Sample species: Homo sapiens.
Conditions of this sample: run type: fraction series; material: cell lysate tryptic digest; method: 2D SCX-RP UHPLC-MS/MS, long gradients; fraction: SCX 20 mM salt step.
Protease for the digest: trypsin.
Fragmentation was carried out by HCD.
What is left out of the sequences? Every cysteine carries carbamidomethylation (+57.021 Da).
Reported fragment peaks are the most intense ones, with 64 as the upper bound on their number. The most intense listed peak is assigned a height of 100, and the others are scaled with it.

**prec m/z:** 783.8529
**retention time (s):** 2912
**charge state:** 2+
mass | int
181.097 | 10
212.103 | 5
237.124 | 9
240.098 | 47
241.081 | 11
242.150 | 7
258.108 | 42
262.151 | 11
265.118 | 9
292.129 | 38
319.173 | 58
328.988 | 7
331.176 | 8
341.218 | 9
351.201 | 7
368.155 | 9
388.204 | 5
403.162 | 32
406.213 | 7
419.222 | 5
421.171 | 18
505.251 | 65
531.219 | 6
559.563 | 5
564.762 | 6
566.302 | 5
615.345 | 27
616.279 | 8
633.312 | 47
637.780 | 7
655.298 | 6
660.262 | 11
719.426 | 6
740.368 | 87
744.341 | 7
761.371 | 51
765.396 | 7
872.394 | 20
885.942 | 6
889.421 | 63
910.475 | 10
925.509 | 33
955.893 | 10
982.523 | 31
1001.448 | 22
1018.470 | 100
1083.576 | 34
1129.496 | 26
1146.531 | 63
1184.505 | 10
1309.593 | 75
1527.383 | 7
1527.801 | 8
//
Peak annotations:
y2+ 262.151
y3+ 319.173
y4+ 505.251
y5+ 633.312
y6+ 761.371
y7+ 889.421
y8+ 1018.470
y9+ 1146.531
y10+ 1309.593
y10++ 655.298
b2+ 258.108
b3+ 421.171
y5-NH3+ 616.279
y6-NH3+ 744.341
y7-NH3+ 872.394
y8-NH3+ 1001.448
y9-NH3+ 1129.496
y9-H2O++ 564.762
b2-H2O+ 240.098
b2-NH3+ 241.081
b3-H2O+ 403.162
b4-H2O+ 531.219
b5-H2O+ 660.262
internal-QY 292.129
Sequence: EQYQQ[Deamidated]QQQWGSR (firm, 98%)
Modified residues: deamidation on Q5 | Chemical formula: C66H95N21O24 | Calculated monoisotopic mass: 1565.6859 Da | Intensity explained: 68% | Bonds covered: 9 of 11 | Order taken from the database: E1-Q2, S11-R12